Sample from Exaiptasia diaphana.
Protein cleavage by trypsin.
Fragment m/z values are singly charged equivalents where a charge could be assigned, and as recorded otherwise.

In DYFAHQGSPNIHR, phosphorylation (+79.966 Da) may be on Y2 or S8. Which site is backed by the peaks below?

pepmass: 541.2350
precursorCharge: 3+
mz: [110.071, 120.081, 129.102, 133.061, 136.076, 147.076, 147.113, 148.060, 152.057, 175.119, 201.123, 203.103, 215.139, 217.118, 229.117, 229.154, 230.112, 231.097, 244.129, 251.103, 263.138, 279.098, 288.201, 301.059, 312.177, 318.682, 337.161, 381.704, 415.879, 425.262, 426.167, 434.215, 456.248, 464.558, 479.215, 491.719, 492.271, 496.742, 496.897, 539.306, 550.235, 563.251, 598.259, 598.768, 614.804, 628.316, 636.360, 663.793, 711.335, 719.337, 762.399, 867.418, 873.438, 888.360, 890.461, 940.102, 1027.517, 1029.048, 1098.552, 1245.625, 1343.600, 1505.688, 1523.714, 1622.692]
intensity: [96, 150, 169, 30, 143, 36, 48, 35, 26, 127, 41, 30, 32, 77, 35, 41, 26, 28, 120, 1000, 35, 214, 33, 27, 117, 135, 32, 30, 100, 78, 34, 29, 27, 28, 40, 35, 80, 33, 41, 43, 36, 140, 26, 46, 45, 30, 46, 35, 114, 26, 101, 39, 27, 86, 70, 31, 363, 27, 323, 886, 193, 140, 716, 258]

S8 accounts for b2+ at 279.098, y9++ at 563.251 and y11+ at 1343.600, which Y2 cannot do. Position of the modification: S8. Written out: DYFAHQGS(ph)PNIHR.

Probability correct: 0.99
Fragment ions: [(175.12, "y1+"), (312.18, "y2+"), (425.26, "y3+"), (539.31, "y4+"), (636.36, "y5+"), (318.68, "y5++"), (563.25, "y9++"), (598.77, "y10++"), (1343.60, "y11+"), (279.10, "b2+"), (426.17, "b3+"), (762.40, "y7-H3PO4+"), (381.70, "y7-H3PO4++"), (890.46, "y8-H3PO4+"), (1027.52, "y9-H3PO4+"), (1098.55, "y10-H3PO4+"), (1245.63, "y11-H3PO4+"), (663.79, "y11-NH3++"), (888.36, "b8-H3PO4+"), (550.24, "b10-H3PO4++"), (251.10, "a2+"), (337.16, "internal-AHQ"), (110.07, "H immonium"), (120.08, "F immonium"), (136.08, "Y immonium")]